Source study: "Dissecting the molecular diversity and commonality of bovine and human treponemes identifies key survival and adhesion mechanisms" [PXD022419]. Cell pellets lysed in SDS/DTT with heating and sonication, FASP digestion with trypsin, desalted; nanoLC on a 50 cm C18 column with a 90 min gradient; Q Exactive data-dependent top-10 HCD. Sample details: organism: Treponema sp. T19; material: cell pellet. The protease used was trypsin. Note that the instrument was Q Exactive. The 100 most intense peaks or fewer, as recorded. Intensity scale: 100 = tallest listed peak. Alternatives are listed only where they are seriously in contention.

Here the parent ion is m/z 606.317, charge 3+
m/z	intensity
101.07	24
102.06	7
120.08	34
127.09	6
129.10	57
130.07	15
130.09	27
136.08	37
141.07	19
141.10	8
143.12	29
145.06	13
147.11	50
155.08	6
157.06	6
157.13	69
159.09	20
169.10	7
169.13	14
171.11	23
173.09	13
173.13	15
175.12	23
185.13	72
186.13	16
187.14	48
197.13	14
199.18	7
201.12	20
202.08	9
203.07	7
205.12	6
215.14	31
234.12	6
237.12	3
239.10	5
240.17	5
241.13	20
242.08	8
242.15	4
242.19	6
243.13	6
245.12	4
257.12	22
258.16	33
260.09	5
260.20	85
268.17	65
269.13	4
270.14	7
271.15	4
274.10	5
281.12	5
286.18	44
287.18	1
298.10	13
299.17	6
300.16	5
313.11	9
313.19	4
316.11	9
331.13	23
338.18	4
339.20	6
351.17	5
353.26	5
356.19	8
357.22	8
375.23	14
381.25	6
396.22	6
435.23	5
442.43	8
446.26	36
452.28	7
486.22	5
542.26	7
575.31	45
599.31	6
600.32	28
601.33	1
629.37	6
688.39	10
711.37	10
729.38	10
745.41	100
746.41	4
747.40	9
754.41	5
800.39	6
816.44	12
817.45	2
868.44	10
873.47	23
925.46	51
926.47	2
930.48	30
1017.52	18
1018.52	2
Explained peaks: y1 +K at 147.11, y2 +L at 260.20, y3 +D at 375.23, y4 +A at 446.26, y5 +E at 575.31, y6 +L at 688.39, y7 +G at 745.41, y8 +A at 816.44, y9 +G at 873.47, y10 +G at 930.48, y11 +S at 1017.52, b2 +LA at 185.13, b3 +T at 286.18, b8 at 729.38, y1-H2O at 129.10, y1-NH3 at 130.09, y2-H2O at 242.19, y3-H2O at 357.22, b3-H2O at 268.17, b4-H2O at 381.25, b8-H2O at 711.37, a2 at 157.13, internal-GL-CO at 143.12, internal-GS at 145.06, internal-AT-H2O at 155.08, internal-GL at 171.11, internal-AT at 173.09, internal-TI-CO at 187.14, internal-TI-H2O at 197.13, internal-SGG at 202.08, internal-SD at 203.07, internal-TI at 215.14, internal-IAG at 242.15, internal-LE at 243.13, internal-EAD-H2O at 298.10, internal-GAGL at 299.17, internal-GLE at 300.16, internal-EAD at 316.11, internal-AGSD at 331.13, imm. E at 102.06, b3 isotope at 287.18, y7 isotope at 746.41, y8 isotope at 817.45, y11 isotope at 1018.52
Leading candidate: LATIAGSDASGGAGLEADLK
P(correct): 99%
Lower-ranked matches: none
PTMs: none
Chemical formula: C76H129N21O30
Monoisotopic mass: 1815.9214 Da
Intensity explained: 64%
Bond coverage: 14 of 19